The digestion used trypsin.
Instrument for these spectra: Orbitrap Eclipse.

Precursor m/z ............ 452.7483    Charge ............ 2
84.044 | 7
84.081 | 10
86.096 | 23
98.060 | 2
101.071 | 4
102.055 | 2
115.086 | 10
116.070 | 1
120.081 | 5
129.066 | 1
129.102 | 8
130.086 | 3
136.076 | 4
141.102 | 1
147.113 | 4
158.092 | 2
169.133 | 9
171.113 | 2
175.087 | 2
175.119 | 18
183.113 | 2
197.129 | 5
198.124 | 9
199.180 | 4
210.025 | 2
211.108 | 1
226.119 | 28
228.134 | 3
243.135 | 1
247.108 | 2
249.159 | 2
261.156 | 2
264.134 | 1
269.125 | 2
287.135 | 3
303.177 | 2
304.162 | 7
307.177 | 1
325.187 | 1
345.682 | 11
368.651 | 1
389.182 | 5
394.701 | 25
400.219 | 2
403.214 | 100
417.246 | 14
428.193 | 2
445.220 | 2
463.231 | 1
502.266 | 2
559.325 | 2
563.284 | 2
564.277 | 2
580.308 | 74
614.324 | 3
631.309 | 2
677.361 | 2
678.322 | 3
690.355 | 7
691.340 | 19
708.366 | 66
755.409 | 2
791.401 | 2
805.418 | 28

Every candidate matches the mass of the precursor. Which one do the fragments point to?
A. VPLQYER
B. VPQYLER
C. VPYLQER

Result: B, VPQYLER.

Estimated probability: 99%
Labelled peaks: Imm-E-H2O = 84.044 | Imm-L/I = 86.096 | Imm-Q = 101.071 | Imm-E = 102.055 | Imm-Y = 136.076 | y1-NH3 = 158.092 | a2 = 169.133 | y1 = 175.119 | b2 = 197.129 | int. PQ-CO = 198.124 | int. PQ = 226.119 | int. LE = 243.135 | y2-NH3 = 287.135 | y2 = 304.162 | b3-H2O = 307.177 | b3 = 325.187 | y5-H2O++ = 345.682 | int. PQY = 389.182 | y6-NH3++ = 394.701 | y3-NH3 = 400.219 | y6++ = 403.214 | y3 = 417.246 | int. PQYL = 502.266 | y4-NH3 = 563.284 | y4 = 580.308 | int. PQYLE = 631.309 | y5-H2O = 690.355 | y5-NH3 = 691.340 | y5 = 708.366 | y6 = 805.418